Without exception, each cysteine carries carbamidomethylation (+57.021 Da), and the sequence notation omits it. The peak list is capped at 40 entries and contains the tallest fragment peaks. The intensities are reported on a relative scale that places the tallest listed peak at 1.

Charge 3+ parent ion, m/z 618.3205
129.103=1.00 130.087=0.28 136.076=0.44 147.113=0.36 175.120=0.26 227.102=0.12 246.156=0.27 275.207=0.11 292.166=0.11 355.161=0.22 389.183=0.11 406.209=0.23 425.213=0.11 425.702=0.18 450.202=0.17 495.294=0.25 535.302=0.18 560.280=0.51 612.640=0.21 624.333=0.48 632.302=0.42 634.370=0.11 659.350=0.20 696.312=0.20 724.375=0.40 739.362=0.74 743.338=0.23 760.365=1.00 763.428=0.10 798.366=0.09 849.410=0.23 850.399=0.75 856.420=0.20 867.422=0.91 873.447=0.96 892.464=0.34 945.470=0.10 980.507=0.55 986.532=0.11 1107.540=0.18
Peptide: KYNPEQLLQDEGYKK
How sure: 99%
Mods: none
Formula: C83H129N21O27
Mass error: +1.6 ppm
Explained intensity: 80%
Backbone bonds with an ion: 11 of 14
Source protein: Chromodomain-helicase-DNA-binding protein 9 (CHD9, Q3L8U1)
Residues: 1604-1618
Observed mass: 1851.940 Da
Residues the ladder does not order: K1-Y2, P4-E5, G12-Y13
Peak labels: y1-H2O+ (129.103), y1-NH3+ (130.087), immonium Y (136.076), y1+ (147.113), internal PE (227.102), y2+ (275.207), b2+ (292.166), internal PEQ (355.161), b3-NH3+ (389.183), b3+ (406.209), y7-H2O++ (425.213), y7-NH3++ (425.702), y4+ (495.294), precursor-NH3+++ (612.640), y5+ (624.333), b5+ (632.302), y12++ (724.375), y6+ (739.362), b6-NH3+ (743.338), b6+ (760.365), y7-H2O+ (849.410), y7-NH3+ (850.399), b7-NH3+ (856.420), y7+ (867.422), b7+ (873.447), y8+ (980.507), b8+ (986.532)

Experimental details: The sample derives from Homo sapiens. Sample details: method: label-free. The protease here was trypsin. Fragmentation was done with HCD.